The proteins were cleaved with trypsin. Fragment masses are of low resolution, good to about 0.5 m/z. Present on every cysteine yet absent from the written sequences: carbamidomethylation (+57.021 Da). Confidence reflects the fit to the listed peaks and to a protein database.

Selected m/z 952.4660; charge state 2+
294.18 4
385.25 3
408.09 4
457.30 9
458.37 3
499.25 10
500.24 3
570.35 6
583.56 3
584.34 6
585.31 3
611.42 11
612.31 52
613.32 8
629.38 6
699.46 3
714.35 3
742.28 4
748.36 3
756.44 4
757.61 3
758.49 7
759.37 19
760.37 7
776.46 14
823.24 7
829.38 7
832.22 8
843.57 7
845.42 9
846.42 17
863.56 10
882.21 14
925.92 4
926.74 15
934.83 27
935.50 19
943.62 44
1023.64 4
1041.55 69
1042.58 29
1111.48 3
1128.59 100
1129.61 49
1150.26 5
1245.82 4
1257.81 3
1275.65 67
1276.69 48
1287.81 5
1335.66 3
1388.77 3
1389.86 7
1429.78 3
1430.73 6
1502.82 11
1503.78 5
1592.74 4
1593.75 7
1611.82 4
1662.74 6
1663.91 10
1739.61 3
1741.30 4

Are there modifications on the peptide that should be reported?
Negative.

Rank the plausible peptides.
QICNLFSPTSGELYFK
Match confidence: 0.99
Alternatives: none in contention

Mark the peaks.
y2	294.18
b3-NH3	385.25
y3	457.30
y3 iso1	458.37
b4-NH3	499.25
b4-NH3 iso1	500.24
y4	570.35
b5-H2O	611.42
b5-NH3	612.31
b5-NH3 iso1	613.32
b5	629.38
y5	699.46
a6	748.36
y6	756.44
b6-H2O	758.49
b6-NH3	759.37
b6-NH3 iso1	760.37
b6	776.46
y7	843.57
b7-H2O	845.42
b7-NH3	846.42
b7	863.56
precursor-H2O++	943.62
y9-H2O	1023.64
y9	1041.55
y9 iso1	1042.58
y10-NH3	1111.48
y10	1128.59
y10 iso1	1129.61
y11-H2O	1257.81
y11	1275.65
y11 iso1	1276.69
y12	1388.77
b13-H2O	1429.78
b13-NH3	1430.73
y13	1502.82
y13 iso1	1503.78
b14-H2O	1592.74
b14-NH3	1593.75
y14	1662.74

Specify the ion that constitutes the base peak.
m/z 1128.59: y10, the last 10 residues (SPTSGELYFK), charge 1+.

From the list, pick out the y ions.
y2, y3, y4, y5, y6, y7, y9, y10, y11, y12, y13 and y14.

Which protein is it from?
ABC transporter, ATP-binding protein (NWMN_2353, A0A0H3KAB0), residues 47 to 62.